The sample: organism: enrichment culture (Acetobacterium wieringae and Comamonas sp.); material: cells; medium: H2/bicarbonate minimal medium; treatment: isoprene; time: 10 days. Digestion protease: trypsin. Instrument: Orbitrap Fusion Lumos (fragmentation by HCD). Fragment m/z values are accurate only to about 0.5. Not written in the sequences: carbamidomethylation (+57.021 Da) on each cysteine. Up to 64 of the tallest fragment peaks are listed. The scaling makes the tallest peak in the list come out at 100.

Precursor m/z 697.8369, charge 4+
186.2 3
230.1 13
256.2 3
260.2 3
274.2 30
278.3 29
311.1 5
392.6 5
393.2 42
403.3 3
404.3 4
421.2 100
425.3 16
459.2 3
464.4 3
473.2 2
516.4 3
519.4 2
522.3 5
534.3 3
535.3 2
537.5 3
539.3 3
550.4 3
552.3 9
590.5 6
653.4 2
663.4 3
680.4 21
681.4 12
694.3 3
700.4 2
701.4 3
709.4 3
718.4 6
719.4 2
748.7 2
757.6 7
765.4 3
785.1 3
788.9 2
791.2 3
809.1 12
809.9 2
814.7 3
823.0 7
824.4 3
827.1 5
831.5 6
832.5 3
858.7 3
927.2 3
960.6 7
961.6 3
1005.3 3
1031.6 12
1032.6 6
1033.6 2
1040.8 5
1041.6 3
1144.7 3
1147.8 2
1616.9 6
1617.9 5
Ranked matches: {"YM(ox)NANVAGVHVPDEMIAELQADKEK": 0.99}
Molecular formula: C119H190N32O41S2; Monoisotopic mass: 2787.3208 Da; Matched intensity: 30%; Bonds covered: 15 of 24; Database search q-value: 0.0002; Residues whose order the peaks leave open: Y1-M2, A4-V6, A7-V9, P12-E14, K23-K25
Interpreted peaks: 404.3 y3 | 519.4 y4 | 260.2 y4(2+) | 590.5 y5 | 718.4 y6 | 831.5 y7 | 960.6 y8 | 1031.6 y9 | 516.4 y9(2+) | 1144.7 y10 | 1616.9 y14 | 809.1 y14(2+) | 858.7 y15(2+) | 927.2 y16(2+) | 1040.8 y19(2+) | 311.1 b2 | 425.3 b3 | 709.4 b6 | 537.5 b10(2+) | 757.6 b14(2+) | 823.0 b15(2+) | 700.4 y6-H2O | 701.4 y6-NH3 | 719.4 y6 isotope | 832.5 y7 isotope | 961.6 y8 isotope | 1032.6 y9 isotope | 1617.9 y14 isotope